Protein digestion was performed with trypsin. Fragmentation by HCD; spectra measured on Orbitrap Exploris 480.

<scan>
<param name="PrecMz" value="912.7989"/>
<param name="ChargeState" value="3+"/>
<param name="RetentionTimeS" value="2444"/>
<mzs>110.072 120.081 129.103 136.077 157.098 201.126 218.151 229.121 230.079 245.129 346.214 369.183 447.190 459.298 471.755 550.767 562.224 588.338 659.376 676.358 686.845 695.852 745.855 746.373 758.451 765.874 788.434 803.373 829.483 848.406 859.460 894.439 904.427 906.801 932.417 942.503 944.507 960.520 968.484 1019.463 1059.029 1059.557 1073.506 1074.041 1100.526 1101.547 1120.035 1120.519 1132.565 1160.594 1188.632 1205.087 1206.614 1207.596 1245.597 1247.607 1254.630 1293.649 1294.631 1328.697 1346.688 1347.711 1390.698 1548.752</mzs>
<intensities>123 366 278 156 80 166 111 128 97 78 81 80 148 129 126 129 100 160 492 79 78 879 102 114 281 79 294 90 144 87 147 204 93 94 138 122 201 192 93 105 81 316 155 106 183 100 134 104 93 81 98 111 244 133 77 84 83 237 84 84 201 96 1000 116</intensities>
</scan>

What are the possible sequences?
  LDKNAFVATVEGTPSFDDAVAELQAK (0.99)

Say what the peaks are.
218.151 y_2
346.214 y_3
459.298 y_4
588.338 y_5
659.376 y_6
758.451 y_7
829.483 y_8
944.507 y_9
1059.557 y_10
1206.614 y_11
1293.649 y_12
1390.698 y_13
695.852 y_13++
746.373 y_14++
1548.752 y_15
1254.630 y_24++
229.121 b_2
788.434 b_7
859.460 b_8
960.520 b_9
1188.632 b_11
1346.688 b_13
129.103 y_1-H2O
686.845 y_13-H2O++
765.874 y_15-H2O++
942.503 b_9-H2O
471.755 b_9-H2O++
1328.697 b_13-H2O
201.126 a_2
906.801 parent-H2O+++
447.190 int. PSFD
120.081 immonium F

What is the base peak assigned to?
The peak at m/z 1390.698 is y_13: the last 13 residues (PSFDDAVAELQAK), charge 1+.